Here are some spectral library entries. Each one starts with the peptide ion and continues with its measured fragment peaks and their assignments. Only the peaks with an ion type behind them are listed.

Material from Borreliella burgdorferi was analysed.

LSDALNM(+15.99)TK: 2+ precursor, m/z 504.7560
84.0808;246 (immonium K-17)
86.0964;1000 (immonium L/I)
129.1022;459 (y1-18)
130.0862;152 (y1-17)
147.1127;327 (y1)
173.1284;215 (a2)
201.1233;111 (b2)
248.1609;38 (y2)
274.1031;53 (int SDA)
298.1401;46 (b3-18)
299.1716;54 (int ALN)
316.1505;46 (b3)
395.1957;46 (y3)
445.2416;38 (y4-64)
509.2388;116 (y4)
622.3235;80 (y5)
629.3626;66 (y6-64)
693.3618;110 (y6)
744.3902;162 (y7-64)
808.3888;187 (y7)
831.4220;111 (y8-64)
895.4194;252 (y8)
ID confidence: almost certain, 99%

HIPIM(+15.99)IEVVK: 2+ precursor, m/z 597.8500
86.0966;85 (immonium L/I)
102.0553;21 (immonium E)
110.0715;229 (immonium H)
129.1025;91 (y1-18)
130.0865;42 (y1-17)
147.1131;76 (y1)
183.1495;35 (int IP-28)
211.1446;37 (int IP)
223.1557;1000 (a2)
243.1343;16 (int IE)
246.1817;28 (y2)
251.1508;385 (b2)
261.1275;21 (int IM(+15.99))
345.2508;22 (y3)
358.1807;120 (int PIM(+15.99))
390.1706;23 (int M(+15.99)IE)
471.2646;38 (int IPIM(+15.99))
474.2928;30 (y4)
489.2390;16 (int M(+15.99)IEV)
587.3787;18 (y5)
600.3079;94 (int PIM(+15.99)IE)
608.3256;16 (b5)
670.4156;21 (y6-64)
699.3760;55 (int PIM(+15.99)IEV)
880.5521;173 (y8-64)
944.5510;97 (y8)
ID confidence: almost certain, 99%

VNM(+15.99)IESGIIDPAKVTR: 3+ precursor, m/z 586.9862
141.1024;35 (int PA-28)
169.0973;66 (int PA)
175.1191;59 (y1)
186.1240;40 (a2)
197.0922;60 (b2-17)
214.1189;170 (b2)
215.1394;44 (int IE-28)
217.0822;41 (int ES)
229.1185;38 (int ID)
233.1320;121 (int M(+15.99)I-28)
243.1342;56 (int IE)
258.1452;59 (int SGI)
261.1272;56 (int M(+15.99)I)
262.0859;144 (int NM(+15.99))
274.1037;62 (int ESG)
276.1670;40 (y2)
297.1931;30 (int PAK)
336.2143;416 (y6^2)
344.1280;47 (b3-17)
361.1547;134 (b3)
375.1704;33 (int NM(+15.99)I)
375.2358;89 (y3)
387.1885;69 (int IESG)
390.1706;55 (int M(+15.99)IE)
393.7280;71 (y7^2)
450.2704;78 (y8^2)
503.3308;88 (y4)
506.8120;32 (y9^2)
535.3228;107 (y10^2)
574.3681;105 (y5)
578.8390;237 (y11^2)
634.3553;109 (y12-18^2)
643.3608;262 (y12^2)
654.3952;31 (y6-17)
671.4213;1000 (y6)
699.9025;150 (y13^2)
741.4216;41 (y14-64^2)
773.4197;39 (y14^2)
773.9224;48 (y14^2 M+1)
786.4477;422 (y7)
899.5323;424 (y8)
1012.6166;52 (y9)
1069.6378;137 (y10)
1156.6693;208 (y11)
1285.7109;117 (y12)
ID confidence: almost certain, 99%